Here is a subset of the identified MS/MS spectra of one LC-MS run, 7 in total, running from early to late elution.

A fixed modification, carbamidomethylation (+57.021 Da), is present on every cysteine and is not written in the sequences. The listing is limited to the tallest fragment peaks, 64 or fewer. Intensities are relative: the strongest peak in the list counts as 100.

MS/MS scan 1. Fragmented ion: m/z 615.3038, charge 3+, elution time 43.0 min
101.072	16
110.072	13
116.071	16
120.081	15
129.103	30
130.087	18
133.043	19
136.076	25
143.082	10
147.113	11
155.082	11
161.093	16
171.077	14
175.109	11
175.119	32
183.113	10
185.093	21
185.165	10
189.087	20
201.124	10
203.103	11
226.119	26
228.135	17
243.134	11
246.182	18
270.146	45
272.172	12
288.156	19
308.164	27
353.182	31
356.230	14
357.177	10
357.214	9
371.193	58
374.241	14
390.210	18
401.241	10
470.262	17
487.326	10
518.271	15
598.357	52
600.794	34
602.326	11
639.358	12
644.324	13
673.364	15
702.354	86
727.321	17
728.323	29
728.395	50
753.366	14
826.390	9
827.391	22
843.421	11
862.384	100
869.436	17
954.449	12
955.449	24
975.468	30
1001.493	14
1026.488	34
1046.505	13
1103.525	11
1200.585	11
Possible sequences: {"STVIENPGALCSPQSQR": "secure, 99%"}
Mods: only the fixed ones
Matched intensity: 44%
Neutral mass: 1842.890 Da
Matched peaks:
862.384,y(7)+
702.354,y(6)+
270.146,b(3)-H2O+
600.794,y(11)++
175.119,y(1)+
975.468,y(8)+
308.164,y(5)++
226.119,PGA internal
189.087,b(2)+
133.043,immonium C(cam)
288.156,b(3)+
390.210,y(3)+
869.436,b(9)+
161.093,a(2)+
101.072,immonium Q
518.271,y(4)+
171.077,b(2)-H2O+
644.324,b(6)+
1046.505,y(9)+
1103.525,y(10)+
1200.585,y(11)+
357.177,IEN internal
401.241,b(4)+

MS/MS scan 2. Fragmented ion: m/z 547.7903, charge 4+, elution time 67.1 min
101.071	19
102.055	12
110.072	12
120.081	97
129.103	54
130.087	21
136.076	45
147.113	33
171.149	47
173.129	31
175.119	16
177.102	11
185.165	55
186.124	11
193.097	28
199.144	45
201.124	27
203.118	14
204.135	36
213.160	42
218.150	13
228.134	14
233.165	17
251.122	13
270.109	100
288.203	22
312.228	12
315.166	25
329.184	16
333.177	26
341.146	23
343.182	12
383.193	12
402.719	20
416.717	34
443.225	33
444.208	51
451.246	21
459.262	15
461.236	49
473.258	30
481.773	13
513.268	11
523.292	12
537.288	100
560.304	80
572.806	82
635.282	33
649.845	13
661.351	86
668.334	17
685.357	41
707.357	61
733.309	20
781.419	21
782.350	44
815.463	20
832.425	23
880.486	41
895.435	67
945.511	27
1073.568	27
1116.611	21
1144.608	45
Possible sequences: {"FFRPHFLQAPGDLTVQEGK at M+1": "probable, 90%"}
Mods: none
Matched intensity: 68%
Neutral mass: 2187.132 Da (M+1 peak)
Matched peaks:
270.109,PGD internal
537.288,b(8)++
120.081,immonium F
661.351,y(6)+
572.806,b(9)++
560.304,y(5)+
707.357,b(12)++
129.103,y(1)-H2O+
444.208,y(4)-NH3+
461.236,y(4)+
1144.608,b(9)+
685.357,b(5)+
204.135,y(2)+
416.717,b(6)++
443.225,y(4)-H2O+
147.113,y(1)+
173.129,TV-CO internal
473.258,b(7)++
201.124,TV internal
945.511,b(7)+
1073.568,b(8)+
333.177,y(3)+
315.166,y(3)-H2O+
341.146,APGD internal
832.425,b(6)+
1116.611,a(9)+
451.246,b(3)+
130.087,y(1)-NH3+
101.071,immonium Q
668.334,b(5)-NH3+
329.184,TVQ internal
228.134,VQ internal
649.845,b(11)++
383.193,PGDL internal
102.055,immonium E
110.072,immonium H
343.182,b(5)++
513.268,y(10)-H2O++
186.124,y(2)-H2O+

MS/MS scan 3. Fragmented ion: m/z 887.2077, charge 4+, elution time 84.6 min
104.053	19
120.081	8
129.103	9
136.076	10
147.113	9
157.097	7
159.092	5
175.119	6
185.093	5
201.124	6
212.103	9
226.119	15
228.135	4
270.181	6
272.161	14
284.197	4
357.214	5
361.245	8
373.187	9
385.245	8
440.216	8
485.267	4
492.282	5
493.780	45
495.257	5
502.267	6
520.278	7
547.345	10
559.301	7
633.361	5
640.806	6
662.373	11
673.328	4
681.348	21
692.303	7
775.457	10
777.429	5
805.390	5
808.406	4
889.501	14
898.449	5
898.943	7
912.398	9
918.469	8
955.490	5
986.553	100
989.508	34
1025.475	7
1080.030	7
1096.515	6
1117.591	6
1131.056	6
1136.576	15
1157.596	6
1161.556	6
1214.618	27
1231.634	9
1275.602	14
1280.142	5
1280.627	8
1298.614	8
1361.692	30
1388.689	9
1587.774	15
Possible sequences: {"VGLSYIYNTVQQHKPEQGSLANMPNLDSVTLK at M+1": "probable, 90%"}
Mods: none
Matched intensity: 55%
Neutral mass: 3544.802 Da (M+1 peak)
Matched peaks:
986.553,y(9)+
493.780,y(9)++
1214.618,b(22)++
104.053,immonium M
889.501,y(8)+
272.161,SLA internal
662.373,y(6)+
775.457,y(7)+
136.076,immonium Y
547.345,y(5)+
1231.634,y(11)+
212.103,PN internal
147.113,y(1)+
129.103,a(2)+
361.245,y(3)+
440.216,YIY internal
520.278,b(5)+
559.301,y(10)++
157.097,b(2)+
502.267,b(5)-H2O+
201.124,LS internal
270.181,b(3)+
1157.596,b(21)++
1117.591,y(10)+
633.361,b(6)+
1280.142,b(23)++
492.282,a(5)+
357.214,b(4)+
228.135,VQ internal
485.267,y(9)-NH3++

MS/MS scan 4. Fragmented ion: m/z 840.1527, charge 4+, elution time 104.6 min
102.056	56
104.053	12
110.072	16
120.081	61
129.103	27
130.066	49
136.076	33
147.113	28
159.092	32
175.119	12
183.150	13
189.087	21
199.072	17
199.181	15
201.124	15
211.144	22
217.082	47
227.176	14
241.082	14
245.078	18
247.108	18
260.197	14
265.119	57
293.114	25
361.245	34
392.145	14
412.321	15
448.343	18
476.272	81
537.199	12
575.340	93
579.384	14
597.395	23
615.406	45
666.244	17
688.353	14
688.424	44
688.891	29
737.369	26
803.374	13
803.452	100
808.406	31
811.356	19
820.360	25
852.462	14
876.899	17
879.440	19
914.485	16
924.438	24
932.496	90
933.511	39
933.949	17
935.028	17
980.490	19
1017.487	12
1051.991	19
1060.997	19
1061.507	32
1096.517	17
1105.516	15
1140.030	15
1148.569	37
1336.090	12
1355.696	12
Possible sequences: {"EYFDEMKEYGPIHILWSASEEDLVDTLK": "probable, 90%"}
Mods: none
Matched intensity: 71%
Neutral mass: 3356.582 Da
Matched peaks:
803.452,y(7)+
575.340,y(5)+
932.496,y(8)+
476.272,y(4)+
120.081,immonium F
265.119,a(2)+
102.056,a(1)+
217.082,SE internal
688.424,y(6)+
1148.569,y(10)+
361.245,y(3)+
136.076,immonium Y
1061.507,b(17)-H2O++ isotope
159.092,immonium W
147.113,y(1)+
129.103,y(1)-H2O+
293.114,b(2)+
820.360,b(13)++
924.438,b(15)-H2O++
211.144,PI internal
189.087,SE-CO internal
811.356,b(13)-H2O++
1060.997,b(17)-H2O++
245.078,DE internal
666.244,b(5)-H2O+
876.899,b(14)++
1096.517,b(18)-H2O++
199.072,SE-H2O internal
914.485,y(8)-H2O+
110.072,immonium H
1105.516,b(18)++
199.181,IL-CO internal
1140.030,b(19)-H2O++
227.176,IL internal
260.197,y(2)+
392.145,FDE internal
183.150,PI-CO internal
1017.487,b(16)-H2O++
537.199,b(4)-H2O+
104.053,immonium M

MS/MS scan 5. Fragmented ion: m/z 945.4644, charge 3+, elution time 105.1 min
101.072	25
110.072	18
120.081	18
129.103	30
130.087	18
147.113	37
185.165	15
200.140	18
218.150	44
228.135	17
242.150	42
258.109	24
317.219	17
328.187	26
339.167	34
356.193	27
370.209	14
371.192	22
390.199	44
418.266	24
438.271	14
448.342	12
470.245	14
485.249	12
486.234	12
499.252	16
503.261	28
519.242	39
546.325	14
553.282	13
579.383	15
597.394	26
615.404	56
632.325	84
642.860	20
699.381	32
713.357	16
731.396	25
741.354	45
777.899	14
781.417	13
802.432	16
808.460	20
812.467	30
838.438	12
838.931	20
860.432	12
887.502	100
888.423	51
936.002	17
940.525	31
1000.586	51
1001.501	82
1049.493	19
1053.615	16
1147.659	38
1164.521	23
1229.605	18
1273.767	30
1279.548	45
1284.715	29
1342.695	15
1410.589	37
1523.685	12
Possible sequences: {"QVQFPVIQLQELMDDCSAVLENEK at M+1": "probable, 90%"}
Mods: only the fixed ones
Matched intensity: 45%
Neutral mass: 2833.371 Da (M+1 peak)
Matched peaks:
632.325,y(5)+
1279.548,y(11)+
390.199,y(3)+
519.242,y(4)+
147.113,y(1)+
1410.589,y(12)+
339.167,b(3)-NH3+
699.381,b(6)+
940.525,b(8)+
129.103,y(1)-H2O+
812.467,b(7)+
503.261,b(4)+
356.193,b(3)+
731.396,y(6)+
101.072,a(1)+
1164.521,y(10)+
371.192,LQE internal
1049.493,y(9)+
130.087,y(1)-NH3+
120.081,immonium F
200.140,a(2)+
228.135,b(2)+
802.432,y(7)+
499.252,QLQE internal
1053.615,b(9)+
438.271,PVIQ internal
370.209,QLQ internal
1523.685,y(13)+
485.249,b(4)-H2O+
486.234,b(4)-NH3+

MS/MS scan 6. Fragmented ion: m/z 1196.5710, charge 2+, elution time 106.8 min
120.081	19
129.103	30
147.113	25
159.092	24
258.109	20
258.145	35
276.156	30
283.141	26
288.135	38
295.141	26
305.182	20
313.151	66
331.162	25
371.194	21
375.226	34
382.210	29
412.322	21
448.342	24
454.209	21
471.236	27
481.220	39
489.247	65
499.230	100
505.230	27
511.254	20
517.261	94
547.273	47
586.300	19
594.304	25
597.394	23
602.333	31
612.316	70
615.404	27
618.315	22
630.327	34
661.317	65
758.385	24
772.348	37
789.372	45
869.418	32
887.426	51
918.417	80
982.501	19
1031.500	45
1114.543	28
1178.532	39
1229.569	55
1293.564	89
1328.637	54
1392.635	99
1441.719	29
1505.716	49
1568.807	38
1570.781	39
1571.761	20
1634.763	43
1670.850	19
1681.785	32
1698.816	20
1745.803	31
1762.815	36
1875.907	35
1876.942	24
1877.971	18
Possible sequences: {"AGTTWIQEIVDM(ox)IEQNGDVEK": "secure, 99%"}
Mods: oxidation on M12
Matched intensity: 68%
Neutral mass: 2391.127 Da
Matched peaks:
499.230,b(5)-H2O+
1392.635,y(12)+
1293.564,y(11)+
918.417,y(8)+
612.316,b(6)-H2O+
313.151,b(4)-H2O+
661.317,y(6)+
1229.569,y(11)-CH4SO+
1328.637,y(12)-CH4SO+
887.426,b(8)+
1505.716,y(13)+
547.273,y(5)+
1031.500,y(9)+
789.372,y(7)+
1634.763,y(14)+
1178.532,y(10)+
288.135,TW internal
772.348,y(7)-NH3+
1762.815,y(15)+
258.145,y(2)-H2O+
1875.907,y(16)+
630.327,b(6)+
375.226,y(3)+
869.418,b(8)-H2O+
1745.803,y(15)-NH3+
602.333,a(6)+
276.156,y(2)+
129.103,y(1)-H2O+
1441.719,y(13)-CH4SO+
1114.543,y(10)-CH4SO+
147.113,y(1)+
331.162,b(4)+
159.092,immonium W
758.385,b(7)+
371.194,IQE internal
1698.816,y(15)-CH4SO+
258.109,QE internal
982.501,b(9)-H2O+

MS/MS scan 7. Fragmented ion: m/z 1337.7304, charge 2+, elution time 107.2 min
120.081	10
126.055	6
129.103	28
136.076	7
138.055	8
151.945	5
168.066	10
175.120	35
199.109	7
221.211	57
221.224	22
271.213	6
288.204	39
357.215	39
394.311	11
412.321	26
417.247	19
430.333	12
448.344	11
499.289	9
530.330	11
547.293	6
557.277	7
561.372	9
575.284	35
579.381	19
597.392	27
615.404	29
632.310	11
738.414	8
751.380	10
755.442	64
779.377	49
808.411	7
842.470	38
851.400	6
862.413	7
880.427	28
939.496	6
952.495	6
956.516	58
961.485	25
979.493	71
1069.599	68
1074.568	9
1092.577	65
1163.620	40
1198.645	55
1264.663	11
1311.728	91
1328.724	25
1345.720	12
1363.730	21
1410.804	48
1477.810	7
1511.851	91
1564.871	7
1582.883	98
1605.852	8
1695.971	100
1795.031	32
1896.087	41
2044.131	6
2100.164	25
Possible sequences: {"KLDSMGFTVLATVLELNSPGAIELR": "secure, 99%"}
Mods: none
Matched intensity: 81%
Neutral mass: 2673.446 Da
Matched peaks:
1695.971,y(16)+
1582.883,y(15)+
1311.728,y(12)+
1511.851,y(14)+
979.493,b(9)+
1069.599,y(10)+
1092.577,b(10)+
755.442,y(7)+
956.516,y(9)+
1198.645,y(11)+
779.377,b(7)+
1410.804,y(13)+
1896.087,y(18)+
1163.620,b(11)+
357.215,b(3)+
288.204,y(2)+
842.470,y(8)+
175.120,y(1)+
575.284,b(5)+
1795.031,y(17)+
880.427,b(8)+
961.485,b(9)-H2O+
1328.724,prec-H2O++
2100.164,y(20)+
1363.730,b(13)+
417.247,y(3)+
1345.720,b(13)-H2O+
530.330,y(4)+
632.310,b(6)+
1264.663,b(12)+
751.380,a(7)+
120.081,immonium F
1074.568,b(10)-H2O+
738.414,y(7)-NH3+
1605.852,b(15)+
557.277,b(5)-H2O+
862.413,b(8)-H2O+
1564.871,y(15)-H2O+
547.293,a(5)+
939.496,y(9)-NH3+

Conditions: The sample analysed here came from Homo sapiens. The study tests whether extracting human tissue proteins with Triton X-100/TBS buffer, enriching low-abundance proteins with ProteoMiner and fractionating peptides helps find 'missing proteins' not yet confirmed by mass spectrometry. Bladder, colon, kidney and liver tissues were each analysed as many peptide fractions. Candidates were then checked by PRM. The sample: material: kidney tissue; method: LC-MS/MS, Q Exactive HF. Protease: trypsin. Ion dissociation was performed by HCD.